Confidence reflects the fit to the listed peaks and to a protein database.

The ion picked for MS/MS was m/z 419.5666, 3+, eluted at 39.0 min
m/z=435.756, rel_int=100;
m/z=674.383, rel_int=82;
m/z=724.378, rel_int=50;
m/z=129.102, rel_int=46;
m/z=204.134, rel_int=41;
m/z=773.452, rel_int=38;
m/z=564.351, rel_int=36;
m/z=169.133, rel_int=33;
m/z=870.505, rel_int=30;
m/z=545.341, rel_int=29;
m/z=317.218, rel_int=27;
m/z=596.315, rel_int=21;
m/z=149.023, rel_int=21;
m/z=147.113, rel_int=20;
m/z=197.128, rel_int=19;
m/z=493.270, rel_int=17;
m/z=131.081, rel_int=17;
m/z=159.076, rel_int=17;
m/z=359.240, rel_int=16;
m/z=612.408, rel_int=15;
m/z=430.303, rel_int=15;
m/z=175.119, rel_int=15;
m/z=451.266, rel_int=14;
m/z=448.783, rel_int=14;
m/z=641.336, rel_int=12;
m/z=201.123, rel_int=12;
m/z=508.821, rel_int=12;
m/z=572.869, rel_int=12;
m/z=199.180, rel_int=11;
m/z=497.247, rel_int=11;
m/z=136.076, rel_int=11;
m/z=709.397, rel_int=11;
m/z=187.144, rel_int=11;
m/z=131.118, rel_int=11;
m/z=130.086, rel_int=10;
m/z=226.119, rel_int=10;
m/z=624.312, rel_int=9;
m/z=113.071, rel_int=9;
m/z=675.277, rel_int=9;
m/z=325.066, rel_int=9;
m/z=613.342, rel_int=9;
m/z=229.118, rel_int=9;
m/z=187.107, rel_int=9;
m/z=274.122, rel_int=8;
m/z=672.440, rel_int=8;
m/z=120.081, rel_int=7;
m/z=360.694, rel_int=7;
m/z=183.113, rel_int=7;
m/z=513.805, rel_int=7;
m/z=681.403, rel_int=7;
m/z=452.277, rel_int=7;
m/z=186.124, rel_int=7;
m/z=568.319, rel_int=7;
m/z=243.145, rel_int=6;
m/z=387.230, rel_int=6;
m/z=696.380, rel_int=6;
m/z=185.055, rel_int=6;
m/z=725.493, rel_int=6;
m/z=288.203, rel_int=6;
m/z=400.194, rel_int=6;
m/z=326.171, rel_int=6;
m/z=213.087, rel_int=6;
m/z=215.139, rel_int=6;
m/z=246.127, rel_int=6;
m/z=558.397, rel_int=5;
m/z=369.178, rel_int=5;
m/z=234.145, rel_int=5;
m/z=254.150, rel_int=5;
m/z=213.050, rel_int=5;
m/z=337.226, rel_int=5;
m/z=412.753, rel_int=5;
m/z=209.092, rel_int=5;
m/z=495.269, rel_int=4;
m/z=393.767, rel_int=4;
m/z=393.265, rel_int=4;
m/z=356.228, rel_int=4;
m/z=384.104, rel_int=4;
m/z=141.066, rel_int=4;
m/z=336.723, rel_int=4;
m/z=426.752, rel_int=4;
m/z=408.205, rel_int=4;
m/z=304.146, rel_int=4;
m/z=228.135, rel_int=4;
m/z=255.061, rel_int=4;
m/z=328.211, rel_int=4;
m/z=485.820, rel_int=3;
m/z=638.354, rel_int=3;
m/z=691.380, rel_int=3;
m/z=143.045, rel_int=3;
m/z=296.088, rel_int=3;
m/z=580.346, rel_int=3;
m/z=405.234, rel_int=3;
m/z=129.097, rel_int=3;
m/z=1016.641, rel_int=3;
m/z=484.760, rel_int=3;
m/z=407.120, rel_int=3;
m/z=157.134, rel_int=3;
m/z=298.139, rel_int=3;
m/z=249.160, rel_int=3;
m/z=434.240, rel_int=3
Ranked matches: {"GTLDPVEK(+58.01)ALR": "75%"}
Neutral mass: 1255.678 Da
Peak identities: 175.119: y1, 288.203: y2, 359.240: y3, 545.341: y4, 674.383: y5, 773.452: y6, 387.230: y6^2+, 870.505: y7, 435.756: y7^2+, 493.270: y8^2+, 159.076: b2, 426.752: y7-18^2+, 484.760: y8-17^2+, 141.066: b2-18, 254.150: b3-18, 369.178: b4-18, 131.081: a2, 326.171: internal-LDP

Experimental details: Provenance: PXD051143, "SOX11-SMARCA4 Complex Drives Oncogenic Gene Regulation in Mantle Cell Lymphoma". The sample derives from Homo sapiens. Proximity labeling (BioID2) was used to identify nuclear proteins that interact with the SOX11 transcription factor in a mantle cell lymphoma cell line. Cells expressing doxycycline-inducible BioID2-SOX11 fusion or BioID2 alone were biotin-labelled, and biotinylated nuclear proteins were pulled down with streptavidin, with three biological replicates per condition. The sample: strain: JVM2; material: nuclear protein extract; genotype: BioID2 only (control); treatment: doxycycline 0.1 ug/mL and biotin 50 uM; time: 24 h; extract: streptavidin pull-down of biotinylated proteins. The protease used was trypsin. MS2 spectra: HCD, acquired on Orbitrap Fusion Lumos.